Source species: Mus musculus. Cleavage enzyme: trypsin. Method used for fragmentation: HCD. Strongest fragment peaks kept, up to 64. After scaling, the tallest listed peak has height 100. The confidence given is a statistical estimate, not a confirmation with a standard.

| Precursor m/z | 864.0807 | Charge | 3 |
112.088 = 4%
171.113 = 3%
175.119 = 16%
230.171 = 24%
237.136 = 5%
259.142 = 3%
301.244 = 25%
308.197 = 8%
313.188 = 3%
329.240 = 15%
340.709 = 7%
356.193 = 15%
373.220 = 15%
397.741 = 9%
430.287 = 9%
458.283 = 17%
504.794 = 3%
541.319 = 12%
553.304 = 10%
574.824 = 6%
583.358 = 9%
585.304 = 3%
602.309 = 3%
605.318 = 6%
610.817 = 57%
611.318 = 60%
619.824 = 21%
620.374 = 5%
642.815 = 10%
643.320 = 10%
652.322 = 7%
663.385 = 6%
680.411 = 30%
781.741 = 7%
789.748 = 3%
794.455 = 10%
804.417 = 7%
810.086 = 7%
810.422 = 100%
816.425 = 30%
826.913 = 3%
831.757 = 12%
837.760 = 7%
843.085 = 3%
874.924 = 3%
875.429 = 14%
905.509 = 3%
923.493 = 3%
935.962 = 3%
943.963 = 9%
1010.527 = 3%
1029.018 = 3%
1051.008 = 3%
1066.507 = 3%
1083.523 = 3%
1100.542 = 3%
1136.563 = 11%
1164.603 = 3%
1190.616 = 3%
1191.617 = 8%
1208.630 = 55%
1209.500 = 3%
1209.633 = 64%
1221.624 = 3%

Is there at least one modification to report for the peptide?
Yes. What should be reported: a TMT 6/10/11-plex tag on the N-terminus, oxidation on M3 and phosphorylation on S8.

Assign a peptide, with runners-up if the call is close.
1) (tmt)-VEM(ox)PRQNS(ph)DPTSENPPLPTR: 99%

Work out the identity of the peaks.
1209.63 y11 iso1, 1208.63 y11, 680.41 y6, 301.24 a1, 230.17 cleaved tag, 458.28 b2, 175.12 y1, 373.22 y3, 356.19 y3-NH3, 329.24 b1, 541.32 b3-CH4SO, 643.32 b9-H3PO4++ iso1, 642.82 b9-H3PO4++, 794.46 y7, 430.29 a2, 583.36 y5, 308.20 internal PPL, 340.71 y6++, 663.39 y6-NH3, 605.32 b3, 112.09 imm R-NH3, 1010.53 y9, 1190.62 y11-H2O, 923.49 y8, 259.14 y2-NH3, 585.30 b8-H3PO4++

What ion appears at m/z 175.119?
The peak at m/z 175.119 comes from y1, that is, the last residue (R), charge 1+.

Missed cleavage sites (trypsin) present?
missed=1; after R5.

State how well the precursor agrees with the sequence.
The error is +4.1 ppm relative to the theoretical m/z of 864.0772.